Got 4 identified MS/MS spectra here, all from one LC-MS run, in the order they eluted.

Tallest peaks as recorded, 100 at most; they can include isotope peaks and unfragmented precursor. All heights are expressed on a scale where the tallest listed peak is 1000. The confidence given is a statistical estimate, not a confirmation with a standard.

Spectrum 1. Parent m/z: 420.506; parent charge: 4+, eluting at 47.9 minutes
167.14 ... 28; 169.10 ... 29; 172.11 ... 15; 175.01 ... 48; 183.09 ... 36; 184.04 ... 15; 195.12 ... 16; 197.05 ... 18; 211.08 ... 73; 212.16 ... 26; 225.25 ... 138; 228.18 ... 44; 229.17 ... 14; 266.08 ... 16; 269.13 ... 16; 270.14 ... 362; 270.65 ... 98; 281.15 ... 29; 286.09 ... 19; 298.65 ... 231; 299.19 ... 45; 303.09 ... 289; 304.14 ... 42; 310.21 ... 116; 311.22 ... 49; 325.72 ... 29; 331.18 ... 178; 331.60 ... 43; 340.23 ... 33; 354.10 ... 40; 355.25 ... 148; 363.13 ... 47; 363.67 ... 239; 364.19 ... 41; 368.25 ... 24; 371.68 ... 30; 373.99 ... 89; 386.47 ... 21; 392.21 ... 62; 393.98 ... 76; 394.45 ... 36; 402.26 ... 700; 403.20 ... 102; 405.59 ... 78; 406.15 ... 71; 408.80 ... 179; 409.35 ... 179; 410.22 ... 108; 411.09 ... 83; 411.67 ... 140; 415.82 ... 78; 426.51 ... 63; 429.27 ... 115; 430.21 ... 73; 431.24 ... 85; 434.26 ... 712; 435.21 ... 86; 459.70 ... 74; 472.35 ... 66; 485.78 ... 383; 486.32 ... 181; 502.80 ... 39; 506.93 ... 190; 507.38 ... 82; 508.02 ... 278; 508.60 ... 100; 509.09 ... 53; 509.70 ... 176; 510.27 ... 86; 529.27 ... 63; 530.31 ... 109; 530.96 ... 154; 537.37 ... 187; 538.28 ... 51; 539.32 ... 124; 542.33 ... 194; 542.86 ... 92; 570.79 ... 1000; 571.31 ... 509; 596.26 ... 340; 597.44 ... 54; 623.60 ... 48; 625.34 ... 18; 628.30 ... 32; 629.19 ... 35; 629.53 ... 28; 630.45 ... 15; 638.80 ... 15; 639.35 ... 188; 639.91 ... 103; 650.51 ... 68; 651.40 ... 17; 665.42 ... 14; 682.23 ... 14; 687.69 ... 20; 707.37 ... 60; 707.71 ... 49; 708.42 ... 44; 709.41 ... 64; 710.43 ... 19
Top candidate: (+304.21)-EARPVILGHVQR (0.99)
Intensity explained: 49%; Neutral mass: 1677.995 Da
Assignments:
  270.14 y4^2
  298.65 y5^2
  303.09 y2
  331.18 b3^2
  355.25 y6^2
  402.26 y3
  403.20 y3 13C
  411.67 y7^2
  429.27 b5^2
  434.26 b1
  435.21 b1 13C
  485.78 b6^2
  510.27 y9^2
  539.32 y4
  542.33 b7^2
  570.79 b8^2
  596.26 y5
  597.44 y5 13C
  639.35 b9^2
  709.41 y6
  710.43 y6 13C

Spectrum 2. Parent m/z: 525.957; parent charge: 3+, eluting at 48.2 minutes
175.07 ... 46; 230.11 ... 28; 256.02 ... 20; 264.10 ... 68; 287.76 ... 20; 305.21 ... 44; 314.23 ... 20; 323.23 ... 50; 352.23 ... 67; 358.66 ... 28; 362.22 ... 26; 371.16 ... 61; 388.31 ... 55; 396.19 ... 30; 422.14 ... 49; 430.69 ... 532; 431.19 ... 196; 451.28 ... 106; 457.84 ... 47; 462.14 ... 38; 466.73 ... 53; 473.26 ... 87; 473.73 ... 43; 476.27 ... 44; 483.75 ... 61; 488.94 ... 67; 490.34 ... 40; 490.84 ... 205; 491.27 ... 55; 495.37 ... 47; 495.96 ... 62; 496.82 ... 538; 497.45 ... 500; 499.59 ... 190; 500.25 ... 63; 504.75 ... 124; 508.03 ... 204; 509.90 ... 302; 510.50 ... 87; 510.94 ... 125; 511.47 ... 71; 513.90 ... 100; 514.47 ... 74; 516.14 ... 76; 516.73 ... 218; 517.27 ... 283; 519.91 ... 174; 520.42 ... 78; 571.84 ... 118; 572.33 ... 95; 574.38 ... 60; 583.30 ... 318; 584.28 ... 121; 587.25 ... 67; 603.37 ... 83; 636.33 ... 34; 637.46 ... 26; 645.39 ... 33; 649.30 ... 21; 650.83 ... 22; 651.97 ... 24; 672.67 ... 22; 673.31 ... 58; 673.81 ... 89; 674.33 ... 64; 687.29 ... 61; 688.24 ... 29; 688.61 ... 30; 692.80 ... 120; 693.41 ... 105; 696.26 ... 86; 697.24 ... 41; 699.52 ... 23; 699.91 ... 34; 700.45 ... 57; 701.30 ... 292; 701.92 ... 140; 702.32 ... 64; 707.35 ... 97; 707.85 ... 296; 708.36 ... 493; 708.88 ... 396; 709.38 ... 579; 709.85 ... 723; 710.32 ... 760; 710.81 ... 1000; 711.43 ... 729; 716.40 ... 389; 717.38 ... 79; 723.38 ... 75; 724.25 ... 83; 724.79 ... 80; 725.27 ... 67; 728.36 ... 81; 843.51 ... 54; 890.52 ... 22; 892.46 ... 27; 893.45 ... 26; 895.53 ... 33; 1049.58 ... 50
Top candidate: (+304.21)-GPGAEFGERPVR (0.90)
Intensity explained: 13%; Neutral mass: 1574.849 Da
Assignments:
  175.07 y1
  362.22 b1
  371.16 y3
  430.69 y7^2
  495.37 y8^2
  519.91 p-H2O^3
  587.25 b4
  603.37 b9^2
  701.30 b11^2
  716.40 b5
  717.38 b5 13C
  1049.58 b8

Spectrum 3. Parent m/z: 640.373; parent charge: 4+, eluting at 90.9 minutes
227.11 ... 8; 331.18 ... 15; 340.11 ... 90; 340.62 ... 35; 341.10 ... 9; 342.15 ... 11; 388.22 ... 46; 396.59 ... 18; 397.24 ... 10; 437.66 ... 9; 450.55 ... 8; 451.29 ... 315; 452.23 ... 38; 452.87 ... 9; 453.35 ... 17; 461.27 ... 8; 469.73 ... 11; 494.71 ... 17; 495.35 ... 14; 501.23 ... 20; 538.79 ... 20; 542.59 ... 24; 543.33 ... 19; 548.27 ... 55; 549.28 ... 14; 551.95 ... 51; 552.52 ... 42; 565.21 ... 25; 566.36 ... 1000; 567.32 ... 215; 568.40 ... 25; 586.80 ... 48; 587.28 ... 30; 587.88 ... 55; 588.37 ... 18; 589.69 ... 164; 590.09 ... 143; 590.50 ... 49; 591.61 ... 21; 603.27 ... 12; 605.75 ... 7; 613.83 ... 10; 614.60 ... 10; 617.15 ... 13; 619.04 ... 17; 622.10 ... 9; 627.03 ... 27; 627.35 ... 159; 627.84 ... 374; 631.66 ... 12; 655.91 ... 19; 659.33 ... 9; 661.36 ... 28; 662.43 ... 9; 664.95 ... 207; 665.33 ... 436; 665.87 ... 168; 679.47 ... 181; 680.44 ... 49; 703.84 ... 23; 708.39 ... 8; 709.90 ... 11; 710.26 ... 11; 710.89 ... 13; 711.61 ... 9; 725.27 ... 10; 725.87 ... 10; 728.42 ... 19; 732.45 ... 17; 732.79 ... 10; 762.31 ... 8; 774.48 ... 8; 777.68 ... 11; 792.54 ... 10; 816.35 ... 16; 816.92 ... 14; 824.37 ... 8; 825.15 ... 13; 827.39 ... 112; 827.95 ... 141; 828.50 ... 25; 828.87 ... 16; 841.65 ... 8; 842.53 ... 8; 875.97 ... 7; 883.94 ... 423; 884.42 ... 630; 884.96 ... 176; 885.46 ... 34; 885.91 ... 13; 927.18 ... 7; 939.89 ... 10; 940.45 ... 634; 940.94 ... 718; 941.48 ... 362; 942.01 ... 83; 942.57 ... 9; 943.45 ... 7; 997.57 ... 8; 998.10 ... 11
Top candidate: (+304.21)-SIAGELLENGHEVLLIDK(+304.21) (0.90)
Intensity explained: 42%; Neutral mass: 2557.463 Da
Assignments:
  340.11 y3^2
  451.29 y1
  452.23 y1 13C
  566.36 y2
  567.32 y2 13C
  661.36 y3-H2O
  662.43 y3-H2O 13C
  679.47 y3
  680.44 y3 13C
  827.39 b13^2
  884.42 b14^2
  940.94 b15^2

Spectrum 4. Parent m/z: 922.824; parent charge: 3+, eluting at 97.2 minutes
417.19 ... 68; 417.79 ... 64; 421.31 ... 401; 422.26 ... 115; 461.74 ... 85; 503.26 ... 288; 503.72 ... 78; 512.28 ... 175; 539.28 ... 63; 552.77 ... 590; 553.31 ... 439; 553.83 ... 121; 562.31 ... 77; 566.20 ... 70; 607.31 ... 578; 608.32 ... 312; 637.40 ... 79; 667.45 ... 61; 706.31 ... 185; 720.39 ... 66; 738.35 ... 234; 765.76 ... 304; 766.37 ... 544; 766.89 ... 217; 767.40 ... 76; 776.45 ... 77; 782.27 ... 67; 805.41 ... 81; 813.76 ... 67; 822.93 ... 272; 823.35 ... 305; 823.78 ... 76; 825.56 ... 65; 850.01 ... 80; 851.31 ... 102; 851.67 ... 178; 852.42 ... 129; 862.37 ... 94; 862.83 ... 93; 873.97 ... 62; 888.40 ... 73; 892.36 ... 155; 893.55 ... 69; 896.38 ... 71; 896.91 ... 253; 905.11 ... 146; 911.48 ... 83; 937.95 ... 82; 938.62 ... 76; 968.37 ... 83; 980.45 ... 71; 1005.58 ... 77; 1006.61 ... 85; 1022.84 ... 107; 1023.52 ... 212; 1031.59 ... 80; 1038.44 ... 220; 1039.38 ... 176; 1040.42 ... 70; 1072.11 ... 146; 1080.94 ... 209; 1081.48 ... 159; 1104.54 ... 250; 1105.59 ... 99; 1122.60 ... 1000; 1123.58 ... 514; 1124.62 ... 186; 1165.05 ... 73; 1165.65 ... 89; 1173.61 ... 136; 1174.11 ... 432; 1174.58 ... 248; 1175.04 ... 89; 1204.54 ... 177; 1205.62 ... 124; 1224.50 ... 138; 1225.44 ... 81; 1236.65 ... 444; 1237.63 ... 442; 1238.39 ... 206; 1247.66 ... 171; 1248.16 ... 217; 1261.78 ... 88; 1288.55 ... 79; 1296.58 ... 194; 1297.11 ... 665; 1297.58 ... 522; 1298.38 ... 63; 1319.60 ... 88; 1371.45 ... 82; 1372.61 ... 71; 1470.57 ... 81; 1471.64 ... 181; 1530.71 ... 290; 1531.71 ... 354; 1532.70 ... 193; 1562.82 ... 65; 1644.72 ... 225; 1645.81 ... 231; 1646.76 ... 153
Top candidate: (+304.21)-NFATLATVNPDGGPQSSVVWFVR (0.99)
Intensity explained: 42%; Neutral mass: 2765.450 Da
Assignments:
  421.31 y3
  422.26 y3 13C
  566.20 b2
  607.31 y4
  637.40 b3
  706.31 y5
  720.39 b4-H2O
  738.35 b4
  766.37 y14^2
  805.41 y6
  823.35 y15^2
  851.31 b5
  892.36 y7
  893.55 y7 13C
  937.95 b16^2
  1005.58 b7-H2O
  1023.52 b7
  1104.54 b8-H2O
  1122.60 b8
  1123.58 b8 13C
  1173.61 b20^2
  1174.58 y22^2
  1204.54 y10
  1205.62 y10 13C
  1236.65 b9
  1297.11 b22^2
  1530.71 y14
  1562.82 b13
  1644.72 y15
  1645.81 y15 13C

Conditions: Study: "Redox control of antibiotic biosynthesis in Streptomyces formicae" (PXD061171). Material from Streptomyces formicae was analysed. Sample details: material: whole-cell biomass; medium: SFM agar; time: 5 days growth. Proteins were cut into peptides with trypsin. Instrument: Orbitrap Eclipse; fragmentation: CID. Low-resolution MS/MS; allow 0.5 m/z on fragment masses.